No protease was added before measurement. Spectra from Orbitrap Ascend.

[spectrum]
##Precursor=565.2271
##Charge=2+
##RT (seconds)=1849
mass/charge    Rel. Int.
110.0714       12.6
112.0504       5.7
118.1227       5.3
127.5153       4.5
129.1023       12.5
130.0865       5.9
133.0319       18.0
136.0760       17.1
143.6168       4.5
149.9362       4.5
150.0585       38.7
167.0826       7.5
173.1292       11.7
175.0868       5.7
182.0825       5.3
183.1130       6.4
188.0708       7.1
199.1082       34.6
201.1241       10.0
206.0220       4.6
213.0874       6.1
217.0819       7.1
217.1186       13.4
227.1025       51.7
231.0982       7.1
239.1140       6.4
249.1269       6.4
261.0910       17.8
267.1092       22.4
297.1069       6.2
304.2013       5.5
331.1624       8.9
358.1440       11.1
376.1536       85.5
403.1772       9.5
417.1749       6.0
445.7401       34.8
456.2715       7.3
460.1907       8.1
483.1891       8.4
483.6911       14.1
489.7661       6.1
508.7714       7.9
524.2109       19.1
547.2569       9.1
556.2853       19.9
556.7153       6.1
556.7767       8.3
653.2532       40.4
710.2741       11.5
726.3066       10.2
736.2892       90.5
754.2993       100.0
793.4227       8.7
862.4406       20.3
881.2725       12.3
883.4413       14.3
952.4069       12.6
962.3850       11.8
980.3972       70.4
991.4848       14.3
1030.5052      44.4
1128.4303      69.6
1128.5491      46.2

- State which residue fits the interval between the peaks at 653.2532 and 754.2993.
  Taking the difference yields 101.0461, in agreement with threonine (T), residue mass 101.0477.

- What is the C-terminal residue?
  That is methionine (M).

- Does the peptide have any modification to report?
  The answer is no.

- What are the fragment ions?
  b(6) = 754.30; b(6)-H2O = 736.29; y(3) = 376.15; b(8) = 980.40; int(PE) = 227.10; b(5) = 653.25; y(1) = 150.06; int(TP) = 199.11; b(2) = 267.11; b(4) = 524.21; y(2)-H2O = 261.09; imm. H = 110.07; a(8) = 952.41; b(8)-H2O = 962.39; y(3)-H2O = 358.14; a(6) = 726.31; int(ET) = 231.10; a(2) = 239.11; parent-NH3++ = 556.72; int(ET-H2O) = 213.09; b(7)-H2O++ = 417.17

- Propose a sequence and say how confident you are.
  #1 HEQEETPEM - 99%

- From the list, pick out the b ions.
  b2, b4, b5, b6 and b8.